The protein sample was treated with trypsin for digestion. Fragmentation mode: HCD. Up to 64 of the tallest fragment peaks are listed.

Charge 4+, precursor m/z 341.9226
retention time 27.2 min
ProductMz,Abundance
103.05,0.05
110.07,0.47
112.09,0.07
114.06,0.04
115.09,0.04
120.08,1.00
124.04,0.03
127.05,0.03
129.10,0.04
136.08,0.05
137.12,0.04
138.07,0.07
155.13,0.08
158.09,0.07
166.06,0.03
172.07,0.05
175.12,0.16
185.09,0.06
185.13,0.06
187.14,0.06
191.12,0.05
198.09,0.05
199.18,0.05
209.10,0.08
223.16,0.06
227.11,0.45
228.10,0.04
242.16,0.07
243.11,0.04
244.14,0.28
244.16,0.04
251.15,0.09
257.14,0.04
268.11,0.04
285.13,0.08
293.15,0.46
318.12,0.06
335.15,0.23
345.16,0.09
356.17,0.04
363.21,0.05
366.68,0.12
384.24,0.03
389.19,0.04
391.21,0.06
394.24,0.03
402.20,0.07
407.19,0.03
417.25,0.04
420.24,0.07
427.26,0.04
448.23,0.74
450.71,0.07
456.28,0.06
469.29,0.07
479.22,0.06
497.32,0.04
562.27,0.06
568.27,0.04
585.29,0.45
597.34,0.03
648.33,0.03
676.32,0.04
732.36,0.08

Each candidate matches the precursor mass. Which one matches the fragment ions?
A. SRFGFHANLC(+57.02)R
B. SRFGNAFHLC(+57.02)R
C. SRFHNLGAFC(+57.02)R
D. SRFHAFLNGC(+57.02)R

SRFGNAFHLC(+57.02)R, candidate B.

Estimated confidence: very high, 99%
Ions assigned: 110.07 immonium H, 112.09 immonium R-NH3, 120.08 immonium F, 158.09 y1-NH3, 172.07 internal GN, 175.12 y1, 223.16 internal HL-CO, 227.11 b2-NH3, 243.11 internal GNA, 244.14 b2, 251.15 internal HL, 257.14 internal FH-CO, 285.13 internal FH, 293.15 y4 2+, 318.12 y2-NH3, 335.15 y2, 356.17 internal AFH, 363.21 a3, 366.68 y5 2+, 391.21 b3, 402.20 y6 2+, 420.24 a4, 448.23 b4, 450.71 b8-NH3 2+, 479.22 y8-NH3 2+, 562.27 b5, 568.27 y4-NH3, 585.29 y4, 732.36 y5